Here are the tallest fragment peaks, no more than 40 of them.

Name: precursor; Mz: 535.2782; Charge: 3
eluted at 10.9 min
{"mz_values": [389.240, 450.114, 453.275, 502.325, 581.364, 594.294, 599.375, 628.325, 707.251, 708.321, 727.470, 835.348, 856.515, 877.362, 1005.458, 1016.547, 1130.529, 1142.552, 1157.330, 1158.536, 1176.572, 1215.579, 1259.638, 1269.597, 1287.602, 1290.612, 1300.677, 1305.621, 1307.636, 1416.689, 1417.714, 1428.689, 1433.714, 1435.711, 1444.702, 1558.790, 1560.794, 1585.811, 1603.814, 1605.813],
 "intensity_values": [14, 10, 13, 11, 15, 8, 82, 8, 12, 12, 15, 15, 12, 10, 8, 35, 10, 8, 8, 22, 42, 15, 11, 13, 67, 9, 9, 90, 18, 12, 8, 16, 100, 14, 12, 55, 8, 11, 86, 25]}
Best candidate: [+57.0215]-LKEC[+57.0215]C[+57.0215]EKPLLEK
Confidence: 60%
Runners-up: LK[+57.0215]EC[+57.0215]C[+57.0215]EKPLLEK (25%)
The peaks do not settle the modification site.
Taxon: Homo sapiens
What each peak is for the first candidate:
m/z 389.240: y3
m/z 450.114: internal-EC[+57.0215]C[+57.0215]
m/z 453.275: internal-PLLE
m/z 502.325: y4
m/z 581.364: y5-H2O
m/z 599.375: y5
m/z 727.470: y6
m/z 856.515: y7
m/z 877.362: b6
m/z 1005.458: b7
m/z 1016.547: y8
m/z 1176.572: y9
m/z 1215.579: b9
m/z 1287.602: y10-H2O
m/z 1305.621: y10
m/z 1416.689: y11-NH3
m/z 1433.714: y11
m/z 1603.814: precursor

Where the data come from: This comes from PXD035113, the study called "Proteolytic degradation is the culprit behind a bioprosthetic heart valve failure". The sample analysed here came from Homo sapiens. Enzymatic digestion was performed using trypsin. The experiment used maXis as its mass spectrometer.